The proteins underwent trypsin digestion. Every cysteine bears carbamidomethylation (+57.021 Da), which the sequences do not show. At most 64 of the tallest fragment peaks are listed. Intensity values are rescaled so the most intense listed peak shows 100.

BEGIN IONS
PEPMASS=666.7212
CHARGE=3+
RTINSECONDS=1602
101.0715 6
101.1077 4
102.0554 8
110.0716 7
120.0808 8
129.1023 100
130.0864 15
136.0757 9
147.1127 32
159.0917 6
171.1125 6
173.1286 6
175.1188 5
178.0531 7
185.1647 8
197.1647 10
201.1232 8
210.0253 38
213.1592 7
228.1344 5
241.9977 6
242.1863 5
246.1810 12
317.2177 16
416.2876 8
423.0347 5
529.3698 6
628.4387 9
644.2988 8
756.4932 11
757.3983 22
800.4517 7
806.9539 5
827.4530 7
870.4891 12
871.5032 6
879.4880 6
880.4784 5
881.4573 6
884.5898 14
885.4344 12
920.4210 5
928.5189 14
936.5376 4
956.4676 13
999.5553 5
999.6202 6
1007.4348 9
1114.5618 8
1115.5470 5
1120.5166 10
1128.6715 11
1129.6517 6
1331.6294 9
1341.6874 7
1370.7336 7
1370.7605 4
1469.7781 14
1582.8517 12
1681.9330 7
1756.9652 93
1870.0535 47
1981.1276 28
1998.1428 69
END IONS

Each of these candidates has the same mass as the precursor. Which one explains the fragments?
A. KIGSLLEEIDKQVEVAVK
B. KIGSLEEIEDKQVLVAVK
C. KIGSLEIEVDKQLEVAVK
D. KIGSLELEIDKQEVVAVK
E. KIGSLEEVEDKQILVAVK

Answer: B (KIGSLEEIEDKQVLVAVK). The b and y ions that match come to 12 for A, 20 for B, 12 for C, 12 for D and 13 for E.

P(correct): 99%
Assignments: 101.0715 imm(Q); 101.1077 a1+; 102.0554 imm(E); 129.1023 y1-H2O+; 130.0864 y1-NH3+; 147.1127 y1+; 171.1125 int IG; 173.1286 int SL-CO; 185.1647 int VL-CO; 201.1232 int SL; 213.1592 int VL; 228.1344 int QV; 242.1863 b2+; 246.1810 y2+; 317.2177 y3+; 416.2876 y4+; 529.3698 y5+; 628.4387 y6+; 756.4932 y7+; 757.3983 b7+; 806.9539 y14++; 870.4891 b8+; 884.5898 y8+; 999.6202 y9+; 1114.5618 b10+; 1128.6715 y10+; 1469.7781 b13+; 1582.8517 b14+; 1681.9330 b15+; 1756.9652 y16+; 1870.0535 y17+; 1998.1428 p+